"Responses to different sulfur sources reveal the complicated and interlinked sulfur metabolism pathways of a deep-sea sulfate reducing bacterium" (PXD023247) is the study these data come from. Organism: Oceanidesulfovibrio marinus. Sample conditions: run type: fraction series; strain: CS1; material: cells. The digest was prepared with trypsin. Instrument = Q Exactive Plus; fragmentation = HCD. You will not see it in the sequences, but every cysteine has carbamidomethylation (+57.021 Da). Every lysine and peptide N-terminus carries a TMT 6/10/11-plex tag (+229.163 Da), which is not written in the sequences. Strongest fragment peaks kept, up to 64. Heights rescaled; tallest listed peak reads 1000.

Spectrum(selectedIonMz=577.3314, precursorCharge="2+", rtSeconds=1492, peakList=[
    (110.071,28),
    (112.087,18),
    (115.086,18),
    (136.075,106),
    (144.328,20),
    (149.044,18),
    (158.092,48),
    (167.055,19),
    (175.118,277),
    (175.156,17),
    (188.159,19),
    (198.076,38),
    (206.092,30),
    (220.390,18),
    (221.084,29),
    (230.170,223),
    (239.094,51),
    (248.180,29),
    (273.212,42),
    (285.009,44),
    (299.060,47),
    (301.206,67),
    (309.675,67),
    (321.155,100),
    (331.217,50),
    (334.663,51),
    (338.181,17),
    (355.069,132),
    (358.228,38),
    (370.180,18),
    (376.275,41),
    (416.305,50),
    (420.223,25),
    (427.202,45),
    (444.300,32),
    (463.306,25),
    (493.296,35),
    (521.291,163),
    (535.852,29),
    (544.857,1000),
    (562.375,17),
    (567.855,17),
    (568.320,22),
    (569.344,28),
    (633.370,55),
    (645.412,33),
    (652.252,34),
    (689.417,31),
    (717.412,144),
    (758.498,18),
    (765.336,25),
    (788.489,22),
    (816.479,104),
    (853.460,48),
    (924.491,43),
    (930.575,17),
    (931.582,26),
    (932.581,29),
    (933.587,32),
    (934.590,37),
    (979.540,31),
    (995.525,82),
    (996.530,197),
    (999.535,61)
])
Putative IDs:
1. AGYPVVYR (99%)
Modified residues: only the fixed ones | Theoretical neutral mass: 1152.6494 Da | Explained intensity: 38% | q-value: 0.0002 | Species: Oceanidesulfovibrio marinus | Neutral mass: 1152.648 Da
Peak labels: immonium R-NH3 112.087, immonium Y 136.075, y1-NH3 158.092, y1 175.118, intact tag 230.170, a1 273.212, b1 301.206, y2-NH3 321.155, y2 338.181, b2 358.228, y3-NH3 420.223, a3 493.296, b3 521.291, precursor-H2O²⁺ 568.320, y5 633.370, a5 689.417, b5 717.412, a6 788.489, b6 816.479, y7 853.460, b7 979.540